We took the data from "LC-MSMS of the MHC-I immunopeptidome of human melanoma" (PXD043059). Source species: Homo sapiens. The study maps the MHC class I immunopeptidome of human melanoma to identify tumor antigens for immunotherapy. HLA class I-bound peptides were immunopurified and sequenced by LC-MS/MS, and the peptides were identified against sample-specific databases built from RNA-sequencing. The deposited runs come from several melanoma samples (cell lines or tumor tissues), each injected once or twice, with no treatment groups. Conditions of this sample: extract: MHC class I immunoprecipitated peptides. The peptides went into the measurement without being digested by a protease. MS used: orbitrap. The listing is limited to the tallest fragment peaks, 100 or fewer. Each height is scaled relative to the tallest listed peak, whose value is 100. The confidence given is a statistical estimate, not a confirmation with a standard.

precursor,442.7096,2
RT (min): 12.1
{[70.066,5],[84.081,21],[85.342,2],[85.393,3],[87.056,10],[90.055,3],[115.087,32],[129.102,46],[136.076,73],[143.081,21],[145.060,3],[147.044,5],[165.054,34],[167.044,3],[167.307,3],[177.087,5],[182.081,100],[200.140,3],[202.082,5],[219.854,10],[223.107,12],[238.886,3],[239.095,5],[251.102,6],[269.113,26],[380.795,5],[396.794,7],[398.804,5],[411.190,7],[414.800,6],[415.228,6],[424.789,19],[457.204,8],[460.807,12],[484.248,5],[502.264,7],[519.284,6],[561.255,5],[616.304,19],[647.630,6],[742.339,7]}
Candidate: AAKGSSNSY
P(correct): 99%
Chemical formula: C36H57N11O15 | Matched intensity: 60% | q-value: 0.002 | Taxon: Homo sapiens | Measured neutral mass: 883.405 Da | Order taken from the database: K3-S5
Matched peaks: 84.08 imm(K-NH3), 87.06 imm(N), 115.09 a2, 136.08 imm(Y), 143.08 b2, 145.06 internal-GS, 182.08 y1, 200.14 internal-AK, 202.08 internal-SN, 251.10 y2-H2O, 269.11 y2, 415.23 b5, 484.25 b6-H2O, 502.26 b6, 616.30 b7, 742.34 y7